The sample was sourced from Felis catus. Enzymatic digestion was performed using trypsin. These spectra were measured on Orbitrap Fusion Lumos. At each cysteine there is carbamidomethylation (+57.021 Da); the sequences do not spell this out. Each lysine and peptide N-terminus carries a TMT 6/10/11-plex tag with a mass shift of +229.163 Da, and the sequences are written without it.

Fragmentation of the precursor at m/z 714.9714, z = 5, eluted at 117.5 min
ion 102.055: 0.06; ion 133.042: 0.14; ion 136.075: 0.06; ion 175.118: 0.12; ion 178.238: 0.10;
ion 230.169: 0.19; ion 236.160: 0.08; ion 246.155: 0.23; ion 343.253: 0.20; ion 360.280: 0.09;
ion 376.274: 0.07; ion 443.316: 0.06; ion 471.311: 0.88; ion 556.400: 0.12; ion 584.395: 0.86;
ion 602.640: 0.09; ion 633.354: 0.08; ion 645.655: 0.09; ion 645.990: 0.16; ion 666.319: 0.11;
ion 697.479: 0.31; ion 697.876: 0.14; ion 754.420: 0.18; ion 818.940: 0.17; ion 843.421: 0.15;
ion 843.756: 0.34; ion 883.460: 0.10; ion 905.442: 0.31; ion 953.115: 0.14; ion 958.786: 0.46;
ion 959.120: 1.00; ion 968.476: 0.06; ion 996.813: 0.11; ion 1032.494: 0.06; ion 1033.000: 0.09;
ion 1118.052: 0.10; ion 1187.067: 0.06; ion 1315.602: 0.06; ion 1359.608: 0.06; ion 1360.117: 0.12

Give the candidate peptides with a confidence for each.
LQLLCGEHRPENEEELEKELYQEAR [very high]

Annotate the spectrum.
ion	m/z
y21^3 isotope	959.120
b2	471.311
b3	584.395
y21^3	958.786
y18^3 isotope	843.756
y20^3	905.442
b4	697.479
y2	246.155
b1	343.253
intact tag	230.169
y10^2	754.420
y11^2	818.940
b14^3 isotope	645.990
y18^3	843.421
imm. C(cam)	133.042
y9^2	697.876
a3	556.400
y1	175.118
y5	666.319
y16^2	1118.052
y12^2	883.460
b15^2 isotope	1033.000
b13^3	602.640
b14^3	645.655
y8^2	633.354
b15^2	1032.494
imm. E	102.055
imm. Y	136.075
a2	443.316

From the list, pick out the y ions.
y1, y2, y5, y8, y9, y10, y11, y12, y16, y18, y20 and y21.

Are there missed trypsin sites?
1 missed, following K18.

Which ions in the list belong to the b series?
b1, b2, b3, b4, b13, b14 and b15.